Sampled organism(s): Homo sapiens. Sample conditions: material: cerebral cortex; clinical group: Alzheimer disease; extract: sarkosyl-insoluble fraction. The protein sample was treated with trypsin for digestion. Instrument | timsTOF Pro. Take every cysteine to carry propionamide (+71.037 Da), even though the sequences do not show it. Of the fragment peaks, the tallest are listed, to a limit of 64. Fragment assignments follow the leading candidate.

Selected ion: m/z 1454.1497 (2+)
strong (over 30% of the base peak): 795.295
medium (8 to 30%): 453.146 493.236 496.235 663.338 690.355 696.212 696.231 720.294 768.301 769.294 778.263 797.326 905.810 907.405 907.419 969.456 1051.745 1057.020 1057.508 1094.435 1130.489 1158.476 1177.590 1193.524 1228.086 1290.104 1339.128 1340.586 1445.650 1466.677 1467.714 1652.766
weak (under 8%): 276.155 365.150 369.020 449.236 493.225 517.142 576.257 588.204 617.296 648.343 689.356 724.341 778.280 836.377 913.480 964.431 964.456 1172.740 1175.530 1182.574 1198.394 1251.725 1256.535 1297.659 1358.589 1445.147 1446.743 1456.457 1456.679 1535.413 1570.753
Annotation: 276.155 (y2); 836.377 (y7); 907.419 (y8); 964.431 (y9); 1256.535 (y11); 1466.677 (y13); 1057.020 (y19(2+)); 1228.086 (y22(2+)); 453.146 (b3); 696.231 (b5); 795.295 (b6); 1094.435 (b9); 1193.524 (b10); 1340.586 (b11); 778.263 (b6-NH3); 1445.147 (prec-H2O(2+)); 1445.650 (prec-NH3(2+)); 449.236 (int. TTVF)
Possible sequences:
1) CDYENVPTTVFTPLEYGACGLSEEK (prob. 0.99)
Mods: only the fixed ones
Formula: C127H191N29O45S2
Calculated mass: 2906.2990 Da
Matched intensity: 43%
Cleavages seen: 12 of 24
Protein match: Thioredoxin reductase 1, cytoplasmic (TXNRD1, Q16881)
Residues: 515-539
Taxon: Homo sapiens
Observed mass: 2906.285 Da
Order not shown by the fragments: C1-Y3, E4-N5, P7-T9, P13-L14, E15-Y16, C19-E23, E24-K25